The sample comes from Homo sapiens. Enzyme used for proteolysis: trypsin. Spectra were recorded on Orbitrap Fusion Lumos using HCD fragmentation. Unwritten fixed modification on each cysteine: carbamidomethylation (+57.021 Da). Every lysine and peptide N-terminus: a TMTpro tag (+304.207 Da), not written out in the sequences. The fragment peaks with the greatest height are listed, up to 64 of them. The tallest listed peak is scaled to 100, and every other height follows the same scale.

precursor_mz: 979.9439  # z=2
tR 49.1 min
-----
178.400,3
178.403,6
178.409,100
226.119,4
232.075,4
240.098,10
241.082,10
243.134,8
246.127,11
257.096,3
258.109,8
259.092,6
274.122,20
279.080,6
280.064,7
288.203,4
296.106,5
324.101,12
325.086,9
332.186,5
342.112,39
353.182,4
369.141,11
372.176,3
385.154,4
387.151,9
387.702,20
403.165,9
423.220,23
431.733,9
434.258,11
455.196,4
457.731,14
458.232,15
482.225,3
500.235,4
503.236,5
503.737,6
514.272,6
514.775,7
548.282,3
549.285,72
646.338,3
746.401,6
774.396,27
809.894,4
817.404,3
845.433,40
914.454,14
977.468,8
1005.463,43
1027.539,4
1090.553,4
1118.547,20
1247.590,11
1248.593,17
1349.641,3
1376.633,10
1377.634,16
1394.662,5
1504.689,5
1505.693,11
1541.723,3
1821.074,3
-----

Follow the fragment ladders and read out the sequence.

The precursor, m/z 979.9439 with charge state 2+, has neutral mass 1957.873 Da.

b-ion ladder, read starting at the N-terminus, from a single proton (1.007):
b1 434.258: +433.251 = E with the terminal +304.21
b2 549.285: +115.027 = D
b3 646.338: +97.053 = P
b4 774.396: +128.058 = Q
b5 845.433: +71.037 = A
b6 1005.463: +160.030 = C(+57.02)
b7 1118.547: +113.084 = L/I
b8 1247.590: +129.043 = E
b9 1376.633: +129.043 = E
b10 1504.689: +128.056 = Q
Delta mass, final b ion to full peptide (MH+ minus water): 436.18 = residues left unassigned

That gives EDPQACLEEQ<gap 436.18>; these steps do not settle the rest. Any L could be I.

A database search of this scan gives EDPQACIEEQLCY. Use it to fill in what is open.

The gap of 436.18 is LC(+57.02)Y, calculated 436.178.
Whole peptide: calculated 1957.872 Da, measured 1957.873.

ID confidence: almost certain, 99%
Identified fragments:
- b2, 549.285
- b6, 1005.463
- b5, 845.433
- y2, 342.112
- b4, 774.396
- b7, 1118.547
- b8 13C, 1248.593
- b9 13C, 1377.634
- y2-H2O, 324.101
- b1, 434.258
- b8, 1247.590
- int. EEQ-H2O, 369.141
- b9, 1376.633
- int. CIE, 403.165
- int. EEQ, 387.151
- a6, 977.468
- a4, 746.401
- b10, 1504.689
- a7, 1090.553
- y3, 455.196
- int. IEEQ, 500.235
- int. CIE-H2O, 385.154
- int. IEE, 372.176
- b3, 646.338